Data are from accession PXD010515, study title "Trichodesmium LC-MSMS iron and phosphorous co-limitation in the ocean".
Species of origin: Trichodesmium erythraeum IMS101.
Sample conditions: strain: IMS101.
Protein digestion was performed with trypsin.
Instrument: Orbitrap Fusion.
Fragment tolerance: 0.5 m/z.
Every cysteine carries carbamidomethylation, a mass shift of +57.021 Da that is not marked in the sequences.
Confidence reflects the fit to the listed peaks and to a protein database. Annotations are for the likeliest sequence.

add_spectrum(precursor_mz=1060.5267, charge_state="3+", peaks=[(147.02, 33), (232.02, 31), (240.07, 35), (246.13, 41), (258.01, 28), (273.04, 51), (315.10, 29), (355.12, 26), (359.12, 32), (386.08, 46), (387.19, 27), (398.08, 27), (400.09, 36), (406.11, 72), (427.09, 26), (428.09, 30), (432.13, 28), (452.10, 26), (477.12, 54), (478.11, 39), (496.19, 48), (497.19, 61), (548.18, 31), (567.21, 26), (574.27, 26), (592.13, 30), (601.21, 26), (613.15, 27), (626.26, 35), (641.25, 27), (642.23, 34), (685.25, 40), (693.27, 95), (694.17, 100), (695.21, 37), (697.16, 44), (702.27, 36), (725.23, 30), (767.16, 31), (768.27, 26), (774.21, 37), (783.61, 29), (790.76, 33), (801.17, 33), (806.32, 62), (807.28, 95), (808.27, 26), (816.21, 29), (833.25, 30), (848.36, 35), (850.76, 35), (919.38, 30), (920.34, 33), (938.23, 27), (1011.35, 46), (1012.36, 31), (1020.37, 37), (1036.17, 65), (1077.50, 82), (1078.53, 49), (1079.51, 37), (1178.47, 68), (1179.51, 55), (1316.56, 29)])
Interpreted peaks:
y6: 693.27
y10: 1077.50
y3: 406.11
y11: 1178.47
y7: 806.32
b5-NH3: 497.19
y11 iso1: 1179.51
y4: 477.12
b3: 273.04
y10 iso1: 1078.53
b5-H2O: 496.19
b4: 386.08
y2: 246.13
y9: 1020.37
y1: 147.02
y5: 592.13
y8: 919.38
y5-H2O: 574.27
b6: 601.21
First choice: GTNLQSSNLLCASVEQADLTGTLLTDACVK - good
Calculated monoisotopic mass: 3178.5486 Da
Mass error: +3.0 ppm
Backbone bonds with an ion: 14 of 29
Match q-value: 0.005
Source protein: Pentapeptide repeat (Tery_4286, Q10WU2)
Taxon: Trichodesmium erythraeum
Observed mass: 3178.558 Da